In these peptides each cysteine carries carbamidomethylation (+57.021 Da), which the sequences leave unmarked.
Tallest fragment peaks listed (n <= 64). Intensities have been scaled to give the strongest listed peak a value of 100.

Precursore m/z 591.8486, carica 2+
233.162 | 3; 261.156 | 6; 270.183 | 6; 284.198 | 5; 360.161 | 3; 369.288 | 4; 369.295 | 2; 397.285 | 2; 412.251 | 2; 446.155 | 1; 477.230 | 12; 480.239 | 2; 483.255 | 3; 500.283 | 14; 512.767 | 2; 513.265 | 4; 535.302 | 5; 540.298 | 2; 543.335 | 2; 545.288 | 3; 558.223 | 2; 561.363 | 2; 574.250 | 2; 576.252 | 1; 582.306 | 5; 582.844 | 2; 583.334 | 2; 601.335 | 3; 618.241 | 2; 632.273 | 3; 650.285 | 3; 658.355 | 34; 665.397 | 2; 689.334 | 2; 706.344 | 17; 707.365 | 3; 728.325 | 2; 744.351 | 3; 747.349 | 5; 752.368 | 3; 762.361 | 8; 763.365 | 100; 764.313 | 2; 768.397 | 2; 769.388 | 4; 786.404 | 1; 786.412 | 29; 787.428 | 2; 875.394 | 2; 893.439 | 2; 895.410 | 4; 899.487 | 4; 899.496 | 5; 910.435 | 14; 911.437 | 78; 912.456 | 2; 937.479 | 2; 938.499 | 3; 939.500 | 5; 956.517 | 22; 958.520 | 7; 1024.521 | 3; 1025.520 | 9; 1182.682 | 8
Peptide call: LIGLQGTPLDR
Chance of being right: 99%
Theoretical neutral mass: 1181.6768 Da
Mass error: +4.9 ppm
Intensity explained: 31%
Order taken from the database: P8-R11
Ions assigned:
284.198	b3+
369.288	a4+
397.285	b4+
483.255	y4-NH3+
500.283	y4+
535.302	y10++
582.844	precursor-H2O++
583.334	precursor-NH3++
601.335	y5+
658.355	y6+
665.397	b7-H2O+
768.397	y7-H2O+
769.388	y7-NH3+
786.412	y7+
899.496	y8+
938.499	y9-H2O+
939.500	y9-NH3+
956.517	y9+
1182.682	precursor+

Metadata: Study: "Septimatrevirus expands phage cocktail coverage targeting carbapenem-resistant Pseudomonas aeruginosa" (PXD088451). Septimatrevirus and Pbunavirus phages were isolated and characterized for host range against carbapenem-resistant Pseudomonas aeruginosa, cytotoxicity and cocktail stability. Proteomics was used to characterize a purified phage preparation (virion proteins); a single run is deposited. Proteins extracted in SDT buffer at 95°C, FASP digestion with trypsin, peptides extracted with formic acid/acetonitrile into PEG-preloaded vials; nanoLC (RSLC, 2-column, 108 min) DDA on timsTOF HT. Enzyme: trypsin. MS used: timsTOF HT.